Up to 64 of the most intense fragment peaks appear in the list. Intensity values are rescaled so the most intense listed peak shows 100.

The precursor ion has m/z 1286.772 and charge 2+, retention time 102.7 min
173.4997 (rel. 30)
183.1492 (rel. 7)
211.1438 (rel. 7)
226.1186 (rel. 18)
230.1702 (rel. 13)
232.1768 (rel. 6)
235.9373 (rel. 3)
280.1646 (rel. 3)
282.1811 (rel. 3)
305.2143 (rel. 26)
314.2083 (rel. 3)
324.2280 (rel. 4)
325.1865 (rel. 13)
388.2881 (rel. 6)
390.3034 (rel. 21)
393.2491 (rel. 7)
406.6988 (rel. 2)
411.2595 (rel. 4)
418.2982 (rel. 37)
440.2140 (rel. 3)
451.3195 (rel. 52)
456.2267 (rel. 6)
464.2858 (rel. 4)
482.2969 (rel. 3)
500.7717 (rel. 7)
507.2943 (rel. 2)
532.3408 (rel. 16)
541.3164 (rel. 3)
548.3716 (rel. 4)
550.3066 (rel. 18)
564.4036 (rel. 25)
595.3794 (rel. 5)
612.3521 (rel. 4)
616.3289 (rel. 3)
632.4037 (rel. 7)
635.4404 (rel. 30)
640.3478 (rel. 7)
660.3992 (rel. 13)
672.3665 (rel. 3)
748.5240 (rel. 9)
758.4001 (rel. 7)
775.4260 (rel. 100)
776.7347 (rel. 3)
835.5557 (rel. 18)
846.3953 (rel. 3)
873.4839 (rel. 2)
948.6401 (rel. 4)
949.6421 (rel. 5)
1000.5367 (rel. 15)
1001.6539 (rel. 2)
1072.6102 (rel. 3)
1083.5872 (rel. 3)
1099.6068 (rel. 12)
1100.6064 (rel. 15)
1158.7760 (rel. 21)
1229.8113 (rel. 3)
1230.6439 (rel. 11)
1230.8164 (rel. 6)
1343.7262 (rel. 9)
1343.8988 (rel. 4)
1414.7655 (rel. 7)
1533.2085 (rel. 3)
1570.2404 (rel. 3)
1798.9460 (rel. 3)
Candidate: (tmtpro)-INQDPQVMLAPLISIALK(tmtpro) (99%)
PTMs: a TMTpro tag on the N-terminus and a TMTpro tag on K18 | Calculated monoisotopic mass: 2571.5319 Da | Explained intensity: 77% | Backbone bonds with an ion: 15 of 17 | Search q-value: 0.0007 | Organism: Rattus norvegicus | Neutral mass: 2571.529 Da | Residues whose order the peaks leave open: P5-Q6, P11-L12
Annotation: 183.1492: internal PL-28, 211.1438: internal PL, 226.1186: internal PQ, 282.1811: internal LAP, 305.2143: intact tag, 314.2083: internal LIS, 324.2280: internal PLI, 325.1865: internal PQV, 390.3034: a1, 411.2595: internal PLIS, 418.2982: b1, 440.2140: internal DPQV, 451.3195: y1, 456.2267: internal PQVM, 532.3408: b2, 564.4036: y2, 595.3794: internal PLISIA, 632.4037: a3, 635.4404: y3, 640.3478: internal PQVMLA, 660.3992: b3, 748.5240: y4, 758.4001: b4-17, 775.4260: b4, 835.5557: y5, 948.6401: y6, 949.6421: y6 13C, 1000.5367: b6, 1099.6068: b7, 1100.6064: b7 13C, 1158.7760: y8, 1229.8113: y9, 1230.6439: b8, 1343.7262: b9, 1414.7655: b10

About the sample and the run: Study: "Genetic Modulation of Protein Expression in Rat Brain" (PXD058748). The sample was obtained from Rattus norvegicus. The sample: material: whole brain. The digest was prepared with trypsin. Instrument and fragmentation method: Orbitrap Fusion, HCD.